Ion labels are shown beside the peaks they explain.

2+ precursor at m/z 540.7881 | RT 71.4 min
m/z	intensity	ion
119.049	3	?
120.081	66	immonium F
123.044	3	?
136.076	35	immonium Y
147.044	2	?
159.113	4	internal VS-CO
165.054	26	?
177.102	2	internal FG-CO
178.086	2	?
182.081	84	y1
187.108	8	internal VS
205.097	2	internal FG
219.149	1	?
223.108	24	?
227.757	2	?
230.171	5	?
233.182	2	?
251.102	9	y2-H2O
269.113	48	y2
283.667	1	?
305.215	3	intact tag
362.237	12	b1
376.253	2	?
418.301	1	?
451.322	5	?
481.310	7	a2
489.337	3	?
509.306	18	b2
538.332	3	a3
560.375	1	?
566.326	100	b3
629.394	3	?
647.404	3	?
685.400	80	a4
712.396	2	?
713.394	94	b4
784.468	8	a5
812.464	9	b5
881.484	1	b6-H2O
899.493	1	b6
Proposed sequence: [TMTpro]-GFGFVSY (99%)
Elemental formula: C47[13C]7H74N8[15N]2O13
Monoisotopic mass: 1079.5612 Da
Precursor error: +0.4 ppm
Cleavages seen: 6 of 6
Protein match: Polyadenylate-binding protein 4 (PABPC4, Q13310)
Position in protein: 232-238
Species: Homo sapiens
Observed mass: 1079.562 Da
Termini: one end was not made by the enzyme

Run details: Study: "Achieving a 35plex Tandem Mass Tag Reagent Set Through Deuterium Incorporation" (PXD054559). The sample analysed here came from Homo sapiens. The sample: material: cells. Digestion: trypsin. The fragments were produced by HCD.